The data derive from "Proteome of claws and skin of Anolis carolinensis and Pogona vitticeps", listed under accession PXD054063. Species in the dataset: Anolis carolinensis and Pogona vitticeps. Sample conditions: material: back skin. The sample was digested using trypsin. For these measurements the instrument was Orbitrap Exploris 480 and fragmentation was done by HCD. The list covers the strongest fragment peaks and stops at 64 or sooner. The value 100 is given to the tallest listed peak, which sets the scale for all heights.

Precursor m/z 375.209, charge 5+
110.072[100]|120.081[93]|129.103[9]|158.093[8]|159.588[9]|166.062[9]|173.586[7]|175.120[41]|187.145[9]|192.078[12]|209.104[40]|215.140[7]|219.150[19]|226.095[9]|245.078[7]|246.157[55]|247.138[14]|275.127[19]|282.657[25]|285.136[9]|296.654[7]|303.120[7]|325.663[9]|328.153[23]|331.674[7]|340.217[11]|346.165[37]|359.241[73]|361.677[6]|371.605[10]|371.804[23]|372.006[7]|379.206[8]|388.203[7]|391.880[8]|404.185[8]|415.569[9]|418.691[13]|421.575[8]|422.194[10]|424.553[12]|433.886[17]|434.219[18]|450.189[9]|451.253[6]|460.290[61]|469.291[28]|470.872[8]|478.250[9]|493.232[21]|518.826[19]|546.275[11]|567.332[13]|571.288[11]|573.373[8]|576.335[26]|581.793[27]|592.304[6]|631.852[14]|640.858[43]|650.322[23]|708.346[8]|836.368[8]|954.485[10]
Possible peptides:
1. AHHFVEDVARHLTLAR, 99%
Calculated monoisotopic mass: 1870.9914 Da; Share of listed intensity explained: 77%; Cleavages seen: 13 of 15; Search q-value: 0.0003; Observed mass: 1871.009 Da
Fragment assignments: H immonium = 110.072, F immonium = 120.081, y1-NH3 = 158.093, b3++ = 173.586, y1 = 175.120, internal LT-CO = 187.145, b2 = 209.104, internal LT = 215.140, internal ED = 245.078, y2 = 246.157, internal HH = 275.127, internal HF = 285.136, b5++ = 296.654, b3-H2O = 328.153, b3 = 346.165, y3 = 359.241, precursor-H2O^5 = 371.605, precursor-NH3^5 = 371.804, precursor-NH3^5 isotope = 372.006, b10+++ = 388.203, b7++ = 418.691, internal HHF = 422.194, b11+++ = 433.886, b11+++ isotope = 434.219, y4 = 460.290, y8++ = 469.291, b4 = 493.232, y9++ = 518.826, y10-H2O++ = 567.332, y5 = 573.373, y10++ = 576.335, b10++ = 581.793, b5 = 592.304, y11-H2O++ = 631.852, y11++ = 640.858, b11++ = 650.322, b7 = 836.368